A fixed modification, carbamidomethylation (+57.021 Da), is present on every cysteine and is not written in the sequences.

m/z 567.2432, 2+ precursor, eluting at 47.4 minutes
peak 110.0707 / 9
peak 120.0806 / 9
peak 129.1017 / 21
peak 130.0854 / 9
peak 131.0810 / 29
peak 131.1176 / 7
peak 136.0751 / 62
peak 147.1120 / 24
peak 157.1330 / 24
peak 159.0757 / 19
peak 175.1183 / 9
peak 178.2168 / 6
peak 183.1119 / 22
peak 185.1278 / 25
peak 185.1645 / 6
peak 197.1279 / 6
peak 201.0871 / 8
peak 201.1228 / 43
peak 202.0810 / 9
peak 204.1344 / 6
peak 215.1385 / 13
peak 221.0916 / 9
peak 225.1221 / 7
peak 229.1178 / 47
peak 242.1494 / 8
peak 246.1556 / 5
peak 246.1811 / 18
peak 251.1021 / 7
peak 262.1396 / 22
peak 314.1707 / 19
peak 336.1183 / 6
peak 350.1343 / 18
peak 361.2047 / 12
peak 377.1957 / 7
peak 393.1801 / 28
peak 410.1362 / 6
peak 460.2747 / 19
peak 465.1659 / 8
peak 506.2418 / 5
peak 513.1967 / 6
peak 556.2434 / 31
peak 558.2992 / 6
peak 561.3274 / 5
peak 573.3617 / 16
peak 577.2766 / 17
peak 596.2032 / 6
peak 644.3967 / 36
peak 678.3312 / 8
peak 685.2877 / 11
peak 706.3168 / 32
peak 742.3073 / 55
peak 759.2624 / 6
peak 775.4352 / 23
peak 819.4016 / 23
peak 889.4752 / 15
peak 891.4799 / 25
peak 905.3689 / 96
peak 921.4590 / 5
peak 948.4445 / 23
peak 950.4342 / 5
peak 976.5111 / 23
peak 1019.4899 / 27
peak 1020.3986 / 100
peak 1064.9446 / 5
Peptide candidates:
#1 IDYGEYMDK (99%)
Modifications: none; Elemental formula: C50H72N10O18S; Bond coverage: 8 of 8; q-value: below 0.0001; From protein: Single-stranded DNA-binding protein, mitochondrial (SSBP1, Q04837); Protein positions: 114-122; Organism: Homo sapiens; Observed mass: 1132.472 Da; Order not fixed by the main ion series: none
Peaks accounted for:
- y1, 147.1120
- y2, 262.1396
- y3, 393.1801
- y4, 556.2434
- y5, 685.2877
- y6, 742.3073
- y7, 905.3689
- y8, 1020.3986
- b2, 229.1178
- y1-H2O, 129.1017
- y1-NH3, 130.0854
- a2, 201.1228
- internal YG, 221.0916
- internal DYG, 336.1183
- internal YGE, 350.1343
- internal YMD, 410.1362
- internal YGEY, 513.1967
- imm Y, 136.0751
Apparently also in the isolation window: SASNMAIVDVK, 2+, precursor 567.79. Ions: b2 159.0757, y2 246.1811, y4 460.2747, y5 573.3617, y6 644.3967, y7 775.4352, y8 889.4752, y9 976.5111

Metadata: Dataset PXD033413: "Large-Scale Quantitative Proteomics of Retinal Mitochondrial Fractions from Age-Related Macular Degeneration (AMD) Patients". Sample from Homo sapiens. For digestion, trypsin was used. The mass spectrometer was Orbitrap Fusion Lumos.